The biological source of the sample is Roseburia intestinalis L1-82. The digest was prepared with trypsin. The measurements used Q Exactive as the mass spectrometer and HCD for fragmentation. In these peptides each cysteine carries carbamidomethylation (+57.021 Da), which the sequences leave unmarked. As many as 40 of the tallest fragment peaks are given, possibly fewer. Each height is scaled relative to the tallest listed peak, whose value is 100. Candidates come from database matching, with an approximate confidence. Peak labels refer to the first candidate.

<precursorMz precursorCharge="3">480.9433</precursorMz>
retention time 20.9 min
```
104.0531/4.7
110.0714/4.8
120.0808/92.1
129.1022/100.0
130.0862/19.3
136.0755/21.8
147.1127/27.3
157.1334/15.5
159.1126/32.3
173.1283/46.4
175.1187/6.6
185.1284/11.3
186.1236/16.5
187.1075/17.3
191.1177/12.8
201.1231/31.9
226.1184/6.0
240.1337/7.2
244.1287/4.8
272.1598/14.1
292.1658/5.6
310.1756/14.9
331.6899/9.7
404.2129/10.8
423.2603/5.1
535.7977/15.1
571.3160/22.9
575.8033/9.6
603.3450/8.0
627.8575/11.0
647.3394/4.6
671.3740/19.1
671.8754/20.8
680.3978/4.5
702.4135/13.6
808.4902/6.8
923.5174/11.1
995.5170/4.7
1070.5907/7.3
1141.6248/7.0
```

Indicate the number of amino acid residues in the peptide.
The peptide has 12 residues.

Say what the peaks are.
147.11 y1+
310.18 y2+
423.26 y3+
680.40 y5+
808.49 y6+
923.52 y7+
1070.59 y8+
535.80 y8++
1141.62 y9+
571.32 y9++
627.86 y10++
671.37 y11++
187.11 b2+
129.10 y1-H2O+
130.09 y1-NH3+
292.17 y2-H2O+
159.11 a2+
157.13 int(LA-CO)
173.13 int(SL-CO)
185.13 int(LA)
201.12 int(SL)
244.13 int(DK)
272.16 int(SLA)
120.08 imm F
136.08 imm Y
671.88 y11++ iso1

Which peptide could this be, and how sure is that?
VSLAFDKEKLYK (confidence 99%)

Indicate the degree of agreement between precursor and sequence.
Calculated m/z 480.9414 implies an error of +3.9 ppm.

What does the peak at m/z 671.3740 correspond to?
m/z 671.3740 corresponds to y11++, i.e. the last 11 residues (SLAFDKEKLYK), charge 2+.

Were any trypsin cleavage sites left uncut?
The count is 2, after K7 and K9.